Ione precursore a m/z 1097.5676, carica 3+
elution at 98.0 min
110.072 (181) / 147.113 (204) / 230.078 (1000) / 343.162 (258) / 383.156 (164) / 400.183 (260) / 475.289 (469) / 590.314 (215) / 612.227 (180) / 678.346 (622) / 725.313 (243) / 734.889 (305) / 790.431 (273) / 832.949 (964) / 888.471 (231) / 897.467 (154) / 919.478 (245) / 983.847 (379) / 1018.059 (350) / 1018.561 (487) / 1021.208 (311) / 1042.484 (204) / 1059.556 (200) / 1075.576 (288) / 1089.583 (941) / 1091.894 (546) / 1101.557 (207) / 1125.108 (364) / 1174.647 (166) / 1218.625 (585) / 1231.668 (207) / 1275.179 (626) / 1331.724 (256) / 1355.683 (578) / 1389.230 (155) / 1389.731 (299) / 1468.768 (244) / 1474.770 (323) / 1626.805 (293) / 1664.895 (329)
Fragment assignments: y1 at 147.11, y4 at 475.29, y5 at 590.31, y7 at 790.43, y8 at 919.48, y10 at 1089.58, y11 at 1218.63, y12 at 1355.68, y12 2+ at 678.35, y13 at 1468.77, y13 2+ at 734.89, y15 at 1664.90, y15 2+ at 832.95, y16 2+ at 897.47, y18 2+ at 1018.06, y19 2+ at 1075.58, y20 2+ at 1125.11, y21 2+ at 1174.65, y22 2+ at 1231.67, y23 2+ at 1275.18, y24 2+ at 1331.72, y25 2+ at 1389.23, y27 2+ at 1474.77, y28 3+ at 1021.21, b2 at 230.08, b3 at 343.16, b4 at 400.18, b10 at 1042.48, b15 at 1626.81, b20 2+ at 1101.56, y16-H2O 2+ at 888.47, b4-NH3 at 383.16, b6-NH3 at 612.23, b7-NH3 at 725.31, p-NH3 3+ at 1091.89, imm. H at 110.07, y18 2+ M+1 at 1018.56, y25 2+ M+1 at 1389.73
Peptide call: DNLGNDLSNVVDKLEPVLHEGLETVDNTLK [very high]
Intensity explained: 96%
Protein: BPI fold-containing family A member 2 (BPIFA2, Q96DR5)
Residues: 23-52
Protein's organism: Homo sapiens
Observed mass: 3289.681 Da
Order not fixed by the main ion series: D1-N2, K13-L14, P16-V17, G21-L22, T24-V25, N27-L29

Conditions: Sample from Homo sapiens. Sample details: material: saliva; clinical group: healthy. MS/MS fragmentation: HCD.